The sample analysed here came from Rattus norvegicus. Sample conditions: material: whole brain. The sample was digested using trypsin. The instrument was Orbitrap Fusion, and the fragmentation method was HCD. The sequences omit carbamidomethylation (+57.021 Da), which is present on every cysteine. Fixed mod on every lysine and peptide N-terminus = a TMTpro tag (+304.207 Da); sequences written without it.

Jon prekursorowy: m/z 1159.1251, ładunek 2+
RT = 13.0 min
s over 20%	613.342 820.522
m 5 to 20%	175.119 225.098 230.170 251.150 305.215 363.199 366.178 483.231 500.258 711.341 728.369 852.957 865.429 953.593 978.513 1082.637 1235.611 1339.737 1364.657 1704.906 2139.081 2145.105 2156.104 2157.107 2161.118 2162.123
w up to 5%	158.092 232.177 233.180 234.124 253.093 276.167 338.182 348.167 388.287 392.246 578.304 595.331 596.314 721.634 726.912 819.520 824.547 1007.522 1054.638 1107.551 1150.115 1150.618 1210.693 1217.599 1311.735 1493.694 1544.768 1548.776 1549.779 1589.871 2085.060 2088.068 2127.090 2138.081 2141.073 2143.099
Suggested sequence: SKEEQELHDIHSTR 99%
PTMs: only the fixed ones
Molecular formula: C86[13C]14H163N25[15N]4O33
Calculated monoisotopic mass: 2316.2319 Da
Precursor mass error: +1.6 ppm
Explained intensity: 69%
From protein: Neuronal membrane glycoprotein M6-a (Gpm6a, Q812E9)
Residues: 256-269
Organism: Rattus norvegicus
Observed mass: 2316.236 Da
Order not fixed by the main ion series: none
Marked peaks: 158.092 = y1-NH3, 175.119 = y1, 225.098 = internal HS, 251.150 = internal LH, 253.093 = internal HD, 276.167 = y2, 305.215 = cleaved tag, 338.182 = internal IHS, 363.199 = y3, 366.178 = internal LHD, 392.246 = b1, 483.231 = y4-NH3, 500.258 = y4, 595.331 = y5-H2O, 596.314 = y5-NH3, 613.342 = y5, 711.341 = y6-NH3, 726.912 = b7 2+, 728.369 = y6, 824.547 = b2, 852.957 = b9 2+, 865.429 = y7, 953.593 = b3, 978.513 = y8, 1054.638 = a4, 1082.637 = b4, 1107.551 = y9, 1150.115 = precursor-H2O 2+, 1150.618 = precursor-NH3 2+, 1210.693 = b5, 1217.599 = y10-H2O, 1235.611 = y10, 1311.735 = a6, 1339.737 = b6, 1364.657 = y11, 1493.694 = y12, 1589.871 = b8, 1704.906 = b9